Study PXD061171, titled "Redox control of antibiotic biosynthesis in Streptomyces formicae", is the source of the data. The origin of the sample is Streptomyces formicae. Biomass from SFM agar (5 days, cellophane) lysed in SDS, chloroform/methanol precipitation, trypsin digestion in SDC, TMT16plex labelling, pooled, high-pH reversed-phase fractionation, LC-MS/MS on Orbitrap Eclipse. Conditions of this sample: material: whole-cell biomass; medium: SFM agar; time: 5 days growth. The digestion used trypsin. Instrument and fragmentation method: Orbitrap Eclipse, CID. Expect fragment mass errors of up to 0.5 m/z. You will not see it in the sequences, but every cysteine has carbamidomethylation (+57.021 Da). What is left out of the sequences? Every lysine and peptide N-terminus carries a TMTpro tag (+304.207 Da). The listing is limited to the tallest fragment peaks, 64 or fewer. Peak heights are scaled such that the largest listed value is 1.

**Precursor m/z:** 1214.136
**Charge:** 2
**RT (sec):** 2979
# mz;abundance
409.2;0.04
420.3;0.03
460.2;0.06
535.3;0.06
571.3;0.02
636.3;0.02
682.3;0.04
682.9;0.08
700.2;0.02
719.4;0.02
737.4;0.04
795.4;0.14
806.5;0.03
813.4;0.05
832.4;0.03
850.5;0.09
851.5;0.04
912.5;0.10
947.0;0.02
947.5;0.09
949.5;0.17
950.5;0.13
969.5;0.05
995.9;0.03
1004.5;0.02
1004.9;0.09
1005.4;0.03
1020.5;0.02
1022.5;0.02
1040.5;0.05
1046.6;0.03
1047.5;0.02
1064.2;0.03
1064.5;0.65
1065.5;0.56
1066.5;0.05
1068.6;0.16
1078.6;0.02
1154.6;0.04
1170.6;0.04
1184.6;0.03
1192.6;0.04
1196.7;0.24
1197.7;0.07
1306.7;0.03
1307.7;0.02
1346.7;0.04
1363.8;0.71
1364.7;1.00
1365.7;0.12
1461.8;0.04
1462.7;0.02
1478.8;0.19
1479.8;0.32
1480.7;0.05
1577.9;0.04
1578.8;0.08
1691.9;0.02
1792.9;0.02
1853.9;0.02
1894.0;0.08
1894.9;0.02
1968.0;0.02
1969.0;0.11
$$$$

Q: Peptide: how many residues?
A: 18 residues in total.

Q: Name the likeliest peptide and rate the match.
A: DDTTIVDGGGNKADVEGR
Match confidence: 0.99

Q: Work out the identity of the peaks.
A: 460.2 (y4); 1078.6 (y7 +KAD); 1192.6 (y8 +N); 1306.7 (y10 +GG); 1363.8 (y11 +G); 682.3 (y11 2+); 1478.8 (y12 +D); 1577.9 (y13 +V); 947.5 (y16 2+ +TTI); 1004.9 (y17 2+ +D); 420.3 (b1 +D); 535.3 (b2 +D); 636.3 (b3 +T); 737.4 (b4 +T); 850.5 (b5 +I); 949.5 (b6 +V); 1064.5 (b7 +D); 1968.0 (b14); 1346.7 (y11-NH3); 1461.8 (y12-NH3); 719.4 (b4-H2O); 832.4 (b5-H2O); 1046.6 (b7-H2O); 851.5 (b5 M+1); 950.5 (b6 M+1); 1065.5 (b7 M+1); 1307.7 (y10 M+1); 1462.7 (y12-NH3 M+1)